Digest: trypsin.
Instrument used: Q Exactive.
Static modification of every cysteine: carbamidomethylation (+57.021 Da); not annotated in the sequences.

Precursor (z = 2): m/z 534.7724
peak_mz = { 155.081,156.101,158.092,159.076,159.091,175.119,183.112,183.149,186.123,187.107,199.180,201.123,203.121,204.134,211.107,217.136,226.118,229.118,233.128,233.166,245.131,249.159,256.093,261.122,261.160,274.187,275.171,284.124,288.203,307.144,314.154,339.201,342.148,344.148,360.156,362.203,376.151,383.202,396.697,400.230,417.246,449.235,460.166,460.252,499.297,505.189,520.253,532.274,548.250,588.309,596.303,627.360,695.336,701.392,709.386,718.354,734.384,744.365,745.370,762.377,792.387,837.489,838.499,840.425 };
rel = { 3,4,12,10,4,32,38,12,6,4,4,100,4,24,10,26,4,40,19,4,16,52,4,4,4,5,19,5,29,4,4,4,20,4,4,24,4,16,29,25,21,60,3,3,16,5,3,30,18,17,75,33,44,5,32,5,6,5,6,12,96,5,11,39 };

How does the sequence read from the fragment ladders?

Precursor record: m/z 534.7724 | charge 2+ | neutral mass 1067.530 Da.

y ladder as read from the C-terminus, with water plus a proton (19.018) as the base:
y2 204.134: +185.116 = a gap that fits G + K (order open)
y3 275.171: +71.037 = A
y4 362.203: +87.032 = S
y5 449.235: +87.032 = S
y6 596.303: +147.068 = F
y7 709.386: +113.083 = L/I
y8 840.425: +131.039 = M
Step from the last y ion to MH+: 228.11 = a gap that fits D + L/I, or E + V, or M + P (order open)

b series from the N-terminal end, starting value H+ (1.007):
b2 229.118: +228.111 = a gap that fits D + L/I, or E + V, or M + P (order open)
b3 360.156: +131.038 = M

From these steps alone: [gap 228.111]MLFSSA[gap 185.116]. L is written for L/I.

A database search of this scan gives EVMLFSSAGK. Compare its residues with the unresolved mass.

228.111 Da is EV, whose residues add up to 228.111.
185.116 Da is GK, whose residues add up to 185.116.
The peptide's calculated mass is 1067.532 Da.

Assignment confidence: 99%
Peak annotations:
y2-H2O 186.123
y2-NH3 187.107
a2 201.123
y2 204.134
b2-H2O 211.107
b2 229.118
y3 275.171
b3-H2O 342.148
b3 360.156
y4 362.203
y5 449.235
y6 596.303
y7 709.386
y8 840.425
Probable second peptide in the scan: FRDEITPIQVPQR, charge 3, m/z 533.63; its peaks: y1 175.119, y3 400.230, y4 499.297, y5 627.360, b6 762.377, y7 837.489